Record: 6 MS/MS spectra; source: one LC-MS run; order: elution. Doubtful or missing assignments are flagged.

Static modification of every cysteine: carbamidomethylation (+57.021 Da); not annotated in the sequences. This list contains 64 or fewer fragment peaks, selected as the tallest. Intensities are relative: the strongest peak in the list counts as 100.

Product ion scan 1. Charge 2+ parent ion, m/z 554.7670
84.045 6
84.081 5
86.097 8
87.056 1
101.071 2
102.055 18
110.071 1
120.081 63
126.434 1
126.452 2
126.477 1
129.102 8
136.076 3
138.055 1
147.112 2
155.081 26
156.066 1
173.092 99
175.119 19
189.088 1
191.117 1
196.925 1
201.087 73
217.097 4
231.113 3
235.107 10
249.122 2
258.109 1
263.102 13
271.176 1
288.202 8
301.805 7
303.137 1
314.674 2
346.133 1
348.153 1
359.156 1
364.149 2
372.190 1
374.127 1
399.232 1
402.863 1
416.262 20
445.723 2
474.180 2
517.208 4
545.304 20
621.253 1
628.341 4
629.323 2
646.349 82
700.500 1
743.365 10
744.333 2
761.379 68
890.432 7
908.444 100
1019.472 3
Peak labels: nothing assigned
Peptide: unassigned

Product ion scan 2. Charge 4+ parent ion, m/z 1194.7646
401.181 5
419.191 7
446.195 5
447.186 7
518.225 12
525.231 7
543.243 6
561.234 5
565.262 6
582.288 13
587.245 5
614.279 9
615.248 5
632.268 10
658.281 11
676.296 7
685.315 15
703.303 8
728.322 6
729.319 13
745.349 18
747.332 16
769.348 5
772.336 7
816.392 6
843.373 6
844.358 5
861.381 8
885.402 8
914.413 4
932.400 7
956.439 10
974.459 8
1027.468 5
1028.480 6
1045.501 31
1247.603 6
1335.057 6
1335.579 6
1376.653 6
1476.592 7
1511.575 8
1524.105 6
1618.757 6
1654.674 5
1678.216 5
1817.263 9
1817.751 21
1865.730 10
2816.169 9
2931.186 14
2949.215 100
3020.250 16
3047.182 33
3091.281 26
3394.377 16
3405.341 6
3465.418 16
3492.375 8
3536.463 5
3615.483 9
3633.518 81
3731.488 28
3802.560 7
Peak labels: nothing assigned
Peptide: no peptide assigned

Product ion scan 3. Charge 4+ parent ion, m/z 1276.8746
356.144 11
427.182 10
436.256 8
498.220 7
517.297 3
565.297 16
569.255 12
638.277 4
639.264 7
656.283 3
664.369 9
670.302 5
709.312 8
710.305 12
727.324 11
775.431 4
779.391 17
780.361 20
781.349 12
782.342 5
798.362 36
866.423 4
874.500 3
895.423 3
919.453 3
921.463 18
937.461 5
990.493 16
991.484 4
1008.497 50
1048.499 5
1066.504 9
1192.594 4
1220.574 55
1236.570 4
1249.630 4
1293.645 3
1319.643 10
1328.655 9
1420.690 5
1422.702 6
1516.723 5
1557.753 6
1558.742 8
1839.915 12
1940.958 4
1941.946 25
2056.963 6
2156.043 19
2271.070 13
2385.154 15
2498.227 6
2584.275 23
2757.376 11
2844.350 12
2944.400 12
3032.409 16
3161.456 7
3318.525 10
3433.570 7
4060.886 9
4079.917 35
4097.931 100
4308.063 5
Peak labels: nothing assigned
Peptide: no confident match

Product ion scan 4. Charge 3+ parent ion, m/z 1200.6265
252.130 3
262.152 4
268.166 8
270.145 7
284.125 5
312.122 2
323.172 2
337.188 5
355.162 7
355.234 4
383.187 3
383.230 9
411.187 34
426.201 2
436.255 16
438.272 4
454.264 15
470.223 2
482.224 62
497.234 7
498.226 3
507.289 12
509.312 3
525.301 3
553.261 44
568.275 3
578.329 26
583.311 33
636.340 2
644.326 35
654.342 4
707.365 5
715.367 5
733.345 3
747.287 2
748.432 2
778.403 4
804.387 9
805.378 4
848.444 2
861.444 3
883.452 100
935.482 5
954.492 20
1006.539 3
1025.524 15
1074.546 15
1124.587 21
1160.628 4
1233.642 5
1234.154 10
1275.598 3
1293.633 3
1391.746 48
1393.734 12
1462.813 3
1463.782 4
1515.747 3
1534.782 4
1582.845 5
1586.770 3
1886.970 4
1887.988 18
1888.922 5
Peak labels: nothing assigned
Peptide: unidentified

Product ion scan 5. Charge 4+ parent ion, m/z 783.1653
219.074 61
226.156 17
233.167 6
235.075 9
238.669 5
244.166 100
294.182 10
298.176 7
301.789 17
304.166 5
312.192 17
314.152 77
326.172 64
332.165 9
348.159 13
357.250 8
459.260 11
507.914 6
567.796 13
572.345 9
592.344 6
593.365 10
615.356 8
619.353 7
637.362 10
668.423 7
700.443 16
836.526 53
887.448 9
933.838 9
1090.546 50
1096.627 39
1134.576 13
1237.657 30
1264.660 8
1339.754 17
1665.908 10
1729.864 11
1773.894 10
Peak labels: nothing assigned
Peptide: none found

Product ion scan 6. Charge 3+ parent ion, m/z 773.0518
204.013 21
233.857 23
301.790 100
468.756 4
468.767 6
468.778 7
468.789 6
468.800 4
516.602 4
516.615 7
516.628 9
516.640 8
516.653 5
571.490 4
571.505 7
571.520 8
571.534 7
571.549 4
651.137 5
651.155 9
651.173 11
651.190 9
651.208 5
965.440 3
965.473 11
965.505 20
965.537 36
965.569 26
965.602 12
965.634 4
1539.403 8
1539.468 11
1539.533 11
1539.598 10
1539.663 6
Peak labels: nothing assigned
Peptide: unidentified

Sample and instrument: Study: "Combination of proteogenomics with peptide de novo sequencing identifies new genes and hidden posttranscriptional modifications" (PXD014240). Origin (species): Sordaria macrospora. Conditions of this sample: strain: R19027 (wild type); genotype: wild type; genome: PRJNA391581; material: mycelium; time: 7 days; medium: BMM liquid medium; method: trypsin digestion, pH 8. Peptides were generated by digestion with trypsin.